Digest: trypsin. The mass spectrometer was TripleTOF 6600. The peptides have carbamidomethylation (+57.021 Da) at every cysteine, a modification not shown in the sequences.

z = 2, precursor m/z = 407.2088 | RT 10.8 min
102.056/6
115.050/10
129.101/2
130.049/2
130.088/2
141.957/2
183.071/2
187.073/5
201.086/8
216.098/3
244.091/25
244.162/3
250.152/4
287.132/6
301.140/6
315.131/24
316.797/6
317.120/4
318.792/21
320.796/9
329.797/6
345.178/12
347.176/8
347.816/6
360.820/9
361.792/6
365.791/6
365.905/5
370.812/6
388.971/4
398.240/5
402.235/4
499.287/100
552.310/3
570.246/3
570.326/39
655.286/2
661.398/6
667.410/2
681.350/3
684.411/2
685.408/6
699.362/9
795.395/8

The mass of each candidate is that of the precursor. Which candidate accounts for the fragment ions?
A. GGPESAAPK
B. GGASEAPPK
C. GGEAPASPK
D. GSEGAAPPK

The answer is C, GGEAPASPK.

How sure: confident, 99%
Explained peaks: [(244.16, "y2"), (402.24, "y4"), (499.29, "y5"), (250.15, "y5++"), (570.33, "y6"), (699.36, "y7"), (115.05, "b2"), (244.09, "b3"), (315.13, "b4"), (570.25, "b7"), (129.10, "y1-H2O"), (130.09, "y1-NH3"), (552.31, "y6-H2O"), (681.35, "y7-H2O"), (216.10, "a3"), (287.13, "a4"), (187.07, "GE internal"), (201.09, "EA internal"), (102.06, "E immonium")]